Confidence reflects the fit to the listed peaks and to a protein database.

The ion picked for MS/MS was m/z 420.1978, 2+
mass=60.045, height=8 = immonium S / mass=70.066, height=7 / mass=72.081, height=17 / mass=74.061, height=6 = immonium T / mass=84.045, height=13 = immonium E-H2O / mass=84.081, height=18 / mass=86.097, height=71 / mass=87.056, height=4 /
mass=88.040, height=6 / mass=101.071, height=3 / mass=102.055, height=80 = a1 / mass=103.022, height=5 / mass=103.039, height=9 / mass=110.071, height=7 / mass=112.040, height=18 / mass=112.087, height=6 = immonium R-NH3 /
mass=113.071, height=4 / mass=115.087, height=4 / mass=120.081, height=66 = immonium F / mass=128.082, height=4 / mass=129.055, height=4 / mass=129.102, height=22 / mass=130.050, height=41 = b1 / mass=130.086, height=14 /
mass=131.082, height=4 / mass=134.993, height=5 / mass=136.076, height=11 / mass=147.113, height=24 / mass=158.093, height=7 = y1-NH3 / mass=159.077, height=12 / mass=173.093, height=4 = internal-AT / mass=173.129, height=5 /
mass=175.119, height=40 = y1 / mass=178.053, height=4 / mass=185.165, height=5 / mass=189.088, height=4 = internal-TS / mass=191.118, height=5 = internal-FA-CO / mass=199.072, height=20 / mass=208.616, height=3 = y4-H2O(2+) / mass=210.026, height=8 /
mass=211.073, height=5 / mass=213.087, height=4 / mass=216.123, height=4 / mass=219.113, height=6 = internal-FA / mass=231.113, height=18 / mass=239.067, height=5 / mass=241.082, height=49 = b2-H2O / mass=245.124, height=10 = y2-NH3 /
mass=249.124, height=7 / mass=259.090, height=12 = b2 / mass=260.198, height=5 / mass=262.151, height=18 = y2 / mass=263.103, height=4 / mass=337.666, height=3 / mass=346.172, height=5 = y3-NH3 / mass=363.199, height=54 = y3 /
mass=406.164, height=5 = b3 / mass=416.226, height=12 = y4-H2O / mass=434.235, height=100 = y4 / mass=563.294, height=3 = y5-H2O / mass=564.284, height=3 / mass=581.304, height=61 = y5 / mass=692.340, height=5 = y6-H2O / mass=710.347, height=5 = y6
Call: (ac)-SEFATSR
How sure: 0.99
Mods: acetylation on the N-terminus; Chemical formula: C35H54N10O14; Precursor error: -1.2 ppm; Matched intensity: 63%; Bonds covered: 6 of 6; Protein match: High-affinity glucose transporter HXT2 (HXT2, P23585); Taxon: Saccharomyces cerevisiae

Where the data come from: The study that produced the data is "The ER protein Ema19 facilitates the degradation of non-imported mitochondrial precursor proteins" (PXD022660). The study covers Chlamydomonas reinhardtii and Saccharomyces cerevisiae. The study asks how the ER membrane protein Ema19 affects the fate of mitochondrial precursor proteins that fail to be imported in yeast. Conditions of this sample: material: cell lysate; medium: full medium with 2% glucose; extract: GFP-Trap co-immunoprecipitation, on-bead tryptic digest. Digestion enzyme: trypsin. Measured on Q Exactive HF. Processing: isotope clusters collapsed and converted to charge 1; other peaks left as measured.